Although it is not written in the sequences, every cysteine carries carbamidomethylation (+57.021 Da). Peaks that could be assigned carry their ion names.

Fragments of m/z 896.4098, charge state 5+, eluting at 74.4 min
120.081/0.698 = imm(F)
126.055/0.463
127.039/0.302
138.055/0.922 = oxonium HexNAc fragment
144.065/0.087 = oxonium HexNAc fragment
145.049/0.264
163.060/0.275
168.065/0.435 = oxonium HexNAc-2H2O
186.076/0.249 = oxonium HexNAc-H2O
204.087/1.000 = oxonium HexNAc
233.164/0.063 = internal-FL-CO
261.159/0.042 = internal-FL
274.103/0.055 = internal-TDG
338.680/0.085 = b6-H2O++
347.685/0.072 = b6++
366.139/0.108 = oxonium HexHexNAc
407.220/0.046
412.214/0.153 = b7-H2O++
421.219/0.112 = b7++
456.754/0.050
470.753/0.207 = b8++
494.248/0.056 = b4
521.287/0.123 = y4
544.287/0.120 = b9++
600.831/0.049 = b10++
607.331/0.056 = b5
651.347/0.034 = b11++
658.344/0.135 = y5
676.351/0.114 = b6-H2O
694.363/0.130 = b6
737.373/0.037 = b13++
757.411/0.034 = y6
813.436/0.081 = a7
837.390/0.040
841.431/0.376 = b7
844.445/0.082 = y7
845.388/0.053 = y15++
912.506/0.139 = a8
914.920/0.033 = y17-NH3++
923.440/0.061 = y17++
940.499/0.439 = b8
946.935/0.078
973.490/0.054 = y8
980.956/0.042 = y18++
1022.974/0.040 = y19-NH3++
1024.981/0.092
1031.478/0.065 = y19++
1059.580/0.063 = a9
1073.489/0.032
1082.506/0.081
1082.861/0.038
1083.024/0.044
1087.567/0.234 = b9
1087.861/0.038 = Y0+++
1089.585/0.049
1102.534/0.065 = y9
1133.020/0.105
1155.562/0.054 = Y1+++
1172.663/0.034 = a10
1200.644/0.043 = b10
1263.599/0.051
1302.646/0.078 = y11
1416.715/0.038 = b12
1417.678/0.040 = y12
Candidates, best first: {"RHAELSFVFLTDGVTGN[Glycan:HexNAc2Hex5]DSLEESVHSMRK": "probable"}
Modifications: an N-glycan of composition HexNAc2Hex5 on N17; Theoretical neutral mass: 4477.0113 Da; Protein's organism: Mus musculus

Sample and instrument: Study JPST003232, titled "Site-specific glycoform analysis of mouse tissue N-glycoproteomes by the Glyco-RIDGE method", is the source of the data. This sample is of Mus musculus origin. Experimental condition: material: stomach. The peptides result from digestion with trypsin. Instrument = LTQ Orbitrap Velos.